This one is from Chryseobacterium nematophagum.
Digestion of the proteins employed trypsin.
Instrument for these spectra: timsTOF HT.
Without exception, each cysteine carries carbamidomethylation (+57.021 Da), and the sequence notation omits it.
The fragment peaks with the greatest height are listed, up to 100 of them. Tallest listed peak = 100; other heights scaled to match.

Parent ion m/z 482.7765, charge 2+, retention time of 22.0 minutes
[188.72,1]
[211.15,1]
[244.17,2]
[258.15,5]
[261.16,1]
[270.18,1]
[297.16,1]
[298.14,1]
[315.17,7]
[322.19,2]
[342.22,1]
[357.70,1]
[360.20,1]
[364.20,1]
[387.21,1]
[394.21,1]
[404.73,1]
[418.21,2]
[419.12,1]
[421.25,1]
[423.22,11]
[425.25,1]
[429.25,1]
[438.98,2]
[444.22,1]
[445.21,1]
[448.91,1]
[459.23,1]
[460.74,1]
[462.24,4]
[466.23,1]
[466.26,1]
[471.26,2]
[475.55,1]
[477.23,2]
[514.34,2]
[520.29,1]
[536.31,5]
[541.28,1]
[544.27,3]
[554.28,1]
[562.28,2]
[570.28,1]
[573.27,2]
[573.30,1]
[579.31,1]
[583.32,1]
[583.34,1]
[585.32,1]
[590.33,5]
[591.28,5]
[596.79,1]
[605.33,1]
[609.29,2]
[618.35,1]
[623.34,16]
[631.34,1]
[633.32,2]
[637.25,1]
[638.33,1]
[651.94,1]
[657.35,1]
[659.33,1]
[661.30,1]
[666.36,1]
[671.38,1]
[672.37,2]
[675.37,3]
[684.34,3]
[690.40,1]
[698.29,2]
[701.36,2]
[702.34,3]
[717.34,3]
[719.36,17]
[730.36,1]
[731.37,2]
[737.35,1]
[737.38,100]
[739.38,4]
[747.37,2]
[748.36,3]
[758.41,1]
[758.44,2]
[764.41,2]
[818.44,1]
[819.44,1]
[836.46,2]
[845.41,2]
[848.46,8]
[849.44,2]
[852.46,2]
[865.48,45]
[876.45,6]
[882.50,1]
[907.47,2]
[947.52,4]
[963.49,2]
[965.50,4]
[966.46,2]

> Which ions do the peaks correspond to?
423.22 (y3), 536.31 (y4), 623.34 (y5), 737.38 (y6), 865.48 (y7), 342.22 (b3), 429.25 (b4), 818.44 (b7), 258.15 (y2-H2O), 605.33 (y5-H2O), 672.37 (b6-NH3), 261.16 (int LF), 297.16 (int NSL-H2O), 315.17 (int NSL), 462.24 (int NSLF), 477.23 (int SLFE)

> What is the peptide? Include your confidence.
VKNSLFEK
Confidence: very high

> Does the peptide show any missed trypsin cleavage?
1, C-terminal to K2.

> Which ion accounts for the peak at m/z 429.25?
The signal at m/z 429.25 corresponds to b4, namely the first 4 residues (VKNS), charge 1+.

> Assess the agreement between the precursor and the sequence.
Taking 482.7767 as the calculated m/z, the error equals -0.5 ppm.